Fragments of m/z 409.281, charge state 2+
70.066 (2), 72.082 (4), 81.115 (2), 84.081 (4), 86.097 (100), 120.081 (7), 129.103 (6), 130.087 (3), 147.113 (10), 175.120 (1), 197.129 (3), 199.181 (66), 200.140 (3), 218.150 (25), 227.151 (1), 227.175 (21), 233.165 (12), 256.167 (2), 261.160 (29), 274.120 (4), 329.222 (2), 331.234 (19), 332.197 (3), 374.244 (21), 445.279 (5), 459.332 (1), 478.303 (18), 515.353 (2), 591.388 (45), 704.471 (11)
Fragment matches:
86.097  imm(L/I)
199.181  a2
591.388  y5
261.160  internal-LF
218.150  y2
227.175  b2
374.244  internal-LLF
331.234  y3
478.303  y4
233.165  internal-LF-28
704.471  y6
147.113  y1
120.081  imm(F)
129.103  y1-18
445.279  internal-LFIA
84.081  imm(K-17)
200.140  y2-18
332.197  internal-FIA
130.087  y1-17
Best hit: LLLFIAK
Probability correct: 0.99
Bonds covered: 6 of 6 | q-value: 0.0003 | Source protein: Phosphatidate cytidylyltransferase (SMACR_07265, A0A8S8ZM23) | Protein's organism: Sordaria macrospora | Order not shown by the fragments: none

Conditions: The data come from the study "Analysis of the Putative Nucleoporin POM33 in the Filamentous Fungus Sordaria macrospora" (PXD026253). Species: Sordaria macrospora. Recorded for this sample: material: mycelium; medium: biomalt maize medium (BMM), liquid; time: 3 days growth; extract: anti-TagRFP-T pulldown, in-gel tryptic digest. Protein digestion was performed with trypsin. The instrument was Q Exactive HF. Fragments with a clear isotope pattern were recalculated as singly charged ions.